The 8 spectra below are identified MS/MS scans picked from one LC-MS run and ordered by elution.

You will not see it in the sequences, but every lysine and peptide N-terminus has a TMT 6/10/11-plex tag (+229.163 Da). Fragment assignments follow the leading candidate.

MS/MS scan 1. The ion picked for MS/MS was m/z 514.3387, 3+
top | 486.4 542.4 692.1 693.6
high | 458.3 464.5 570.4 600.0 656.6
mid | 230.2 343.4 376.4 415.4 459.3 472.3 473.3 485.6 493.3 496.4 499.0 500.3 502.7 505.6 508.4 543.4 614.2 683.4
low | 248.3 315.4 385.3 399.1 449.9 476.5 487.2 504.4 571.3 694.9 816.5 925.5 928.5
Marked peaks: y1 +K = 376.4, y2 +P = 473.3, y3 +P = 570.4, y4^2 +K = 464.5, y6^2 +GV = 542.4, y7^2 +D = 600.0, b1 +L = 343.4, b2 +D = 458.3, b4 +GV = 614.2, b5^2 +K = 486.4, y5-17^2 = 505.6, a1 = 315.4, parent-18^3 = 508.4, b2 13C = 459.3, y3 13C = 571.3
Match: LDGVKPPK (99%)
Theoretical neutral mass: 1539.9957 Da; Precursor mass error: -0.9 ppm; Intensity explained: 49%; Bonds covered: 6 of 7; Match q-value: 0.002; Residues the ladder does not order: G3-V4

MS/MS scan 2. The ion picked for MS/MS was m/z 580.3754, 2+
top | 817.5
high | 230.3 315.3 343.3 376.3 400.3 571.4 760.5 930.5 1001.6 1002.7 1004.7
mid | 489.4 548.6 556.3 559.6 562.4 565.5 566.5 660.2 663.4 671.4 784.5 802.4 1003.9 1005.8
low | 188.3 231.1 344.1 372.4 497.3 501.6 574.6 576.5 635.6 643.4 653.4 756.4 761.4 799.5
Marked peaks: y1 +K = 376.3, y2 +L = 489.4, y3 +S = 576.5, y4 +S = 663.4, y5 +P = 760.5, y6 +G = 817.5, b1 +L = 343.3, b2 +G = 400.3, b3 +P = 497.3, b5 +SS = 671.4, b6 +L = 784.5, y6-18 = 799.5, b5-18 = 653.4, a1 = 315.3, a2 = 372.4, a4 = 556.3, a5 = 643.4, a6 = 756.4, parent-18^2 = 571.4, y5 13C = 761.4
Match: LGPSSLK (99%)
Theoretical neutral mass: 1158.7378 Da; Precursor mass error: -1.3 ppm; Intensity explained: 56%; Bonds covered: 6 of 6; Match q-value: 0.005; Residues the ladder does not order: none

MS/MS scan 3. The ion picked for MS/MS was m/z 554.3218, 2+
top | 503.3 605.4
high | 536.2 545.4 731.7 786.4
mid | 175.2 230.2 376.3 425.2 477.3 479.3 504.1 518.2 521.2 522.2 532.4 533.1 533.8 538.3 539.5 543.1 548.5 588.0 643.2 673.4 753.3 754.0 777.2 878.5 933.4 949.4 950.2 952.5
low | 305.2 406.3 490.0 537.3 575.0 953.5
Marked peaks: y1 +R = 175.2, y5 = 605.4, b3 +TGD = 503.3, b5 +IG = 673.4, b6 +L = 786.4, b7 +F = 933.4, y2-17 = 305.2, parent-18^2 = 545.4
Match: TGDIGLFR (95%)
Theoretical neutral mass: 1106.6287 Da; Precursor mass error: +0.3 ppm; Intensity explained: 52%; Bonds covered: 4 of 7; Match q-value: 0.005; Residues the ladder does not order: T1-D3, I4-G5

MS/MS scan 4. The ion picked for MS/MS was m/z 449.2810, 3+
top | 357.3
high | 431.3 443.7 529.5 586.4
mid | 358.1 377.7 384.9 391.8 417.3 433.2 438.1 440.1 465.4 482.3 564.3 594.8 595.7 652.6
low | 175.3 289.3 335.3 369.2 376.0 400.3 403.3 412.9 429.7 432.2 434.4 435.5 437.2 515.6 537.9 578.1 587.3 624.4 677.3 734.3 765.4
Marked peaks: y1 +R = 175.3, y2 +N = 289.3, y3 +Q = 417.3, y4 +F = 564.3, y5 +L = 677.3, b4^2 = 335.3, b5^2 +L = 391.8, b6^2 +F = 465.4, b7^2 +Q = 529.5, b8^2 +N = 586.4, y3-17 = 400.3, b2-17 = 482.3, parent-18^3 = 443.7
Match: RLLGLFQNR (99%)
Theoretical neutral mass: 1344.8193 Da; Precursor mass error: +1.4 ppm; Intensity explained: 31%; Bonds covered: 5 of 8; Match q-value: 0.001; Residues the ladder does not order: R1-G4

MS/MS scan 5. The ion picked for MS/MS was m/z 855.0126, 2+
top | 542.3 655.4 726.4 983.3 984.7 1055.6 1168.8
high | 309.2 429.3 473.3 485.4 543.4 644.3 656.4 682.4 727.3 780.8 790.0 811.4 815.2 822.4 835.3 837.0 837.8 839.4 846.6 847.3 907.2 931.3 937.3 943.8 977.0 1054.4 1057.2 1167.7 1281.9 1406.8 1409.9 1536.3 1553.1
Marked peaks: y8 = 983.3, y9 +A = 1054.4, y10 +I = 1167.7, b3 +AGA = 429.3, b4 +L = 542.3, b5 +I = 655.4, b6 +A = 726.4, b4 13C = 543.4, b6 13C = 727.3
Match: AGALIAPIQIVEER (90%)
Theoretical neutral mass: 1708.0086 Da; Precursor mass error: +1.2 ppm; Intensity explained: 36%; Bonds covered: 4 of 13; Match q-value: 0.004; Residues the ladder does not order: A1-A3, P7-R14

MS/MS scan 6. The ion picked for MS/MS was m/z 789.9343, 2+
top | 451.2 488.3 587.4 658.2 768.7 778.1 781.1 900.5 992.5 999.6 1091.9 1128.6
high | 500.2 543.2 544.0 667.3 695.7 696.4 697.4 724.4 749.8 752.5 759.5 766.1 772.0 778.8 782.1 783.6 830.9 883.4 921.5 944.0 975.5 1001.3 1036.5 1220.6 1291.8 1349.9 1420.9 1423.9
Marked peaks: y3 +YLR = 451.2, y7 = 921.5, y8 +A = 992.5, y9 +V = 1091.9, y10 +E = 1220.6, b2 +EE = 488.3, b3 +V = 587.4, b4 +A = 658.2, b6 +EL = 900.5, b7 +V = 999.6, b8 +E = 1128.6, b9 +Y = 1291.8, y8-17 = 975.5, a5 = 759.5, parent-18^2 = 781.1
Match: EEVAELVEYLR (99%)
Theoretical neutral mass: 1577.8504 Da; Precursor mass error: +2.3 ppm; Intensity explained: 52%; Bonds covered: 8 of 10; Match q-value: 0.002; Residues the ladder does not order: E5-L6, L10-R11

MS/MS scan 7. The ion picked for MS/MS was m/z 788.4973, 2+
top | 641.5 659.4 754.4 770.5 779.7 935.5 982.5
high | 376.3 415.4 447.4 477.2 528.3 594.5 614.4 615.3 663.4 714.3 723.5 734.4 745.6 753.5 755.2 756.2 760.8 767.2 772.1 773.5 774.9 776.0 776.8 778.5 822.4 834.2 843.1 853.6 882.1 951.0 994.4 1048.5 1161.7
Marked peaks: y1 +K = 376.3, y2 +A = 447.4, y3 +F = 594.5, y4 +E = 723.5, y5 +V = 822.4, y6 +I = 935.5, y7 +L = 1048.5, y8 +I = 1161.7, b2 +NA = 415.4, b3 +I = 528.3, b4 +L = 641.5, b5 +I = 754.4, b6 +V = 853.6, b7 +E = 982.5, parent-18^2 = 779.7, b5 13C = 755.2
Match: NAILIVEFAK (99%)
Theoretical neutral mass: 1574.9802 Da; Precursor mass error: -0.1 ppm; Intensity explained: 47%; Bonds covered: 8 of 9; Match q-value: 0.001; Residues the ladder does not order: N1-A2

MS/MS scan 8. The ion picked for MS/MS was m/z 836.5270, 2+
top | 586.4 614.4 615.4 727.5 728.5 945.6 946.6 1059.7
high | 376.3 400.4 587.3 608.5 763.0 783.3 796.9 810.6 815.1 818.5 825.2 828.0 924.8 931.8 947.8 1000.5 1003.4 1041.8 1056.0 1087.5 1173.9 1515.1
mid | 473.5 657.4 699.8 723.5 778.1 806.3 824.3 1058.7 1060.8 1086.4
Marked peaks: y1 +K = 376.3, y3 +PL = 586.4, y6 +PVY = 945.6, y6^2 = 473.5, y7 +I = 1058.7, b2 +GI = 400.4, b4 +VD = 614.4, b5 +I = 727.5, parent-18^2 = 828.0, y3 13C = 587.3
Match: GIVDIPVYPLK (99%)
Theoretical neutral mass: 1671.0377 Da; Precursor mass error: +1.1 ppm; Intensity explained: 38%; Bonds covered: 5 of 10; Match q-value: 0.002; Residues the ladder does not order: G1-I2, V3-D4, P6-Y8, P9-L10

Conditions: Proteins were cut into peptides with trypsin. Recorded with CID fragmentation (instrument: Orbitrap Fusion Lumos). Fragment tolerance: 0.5 m/z.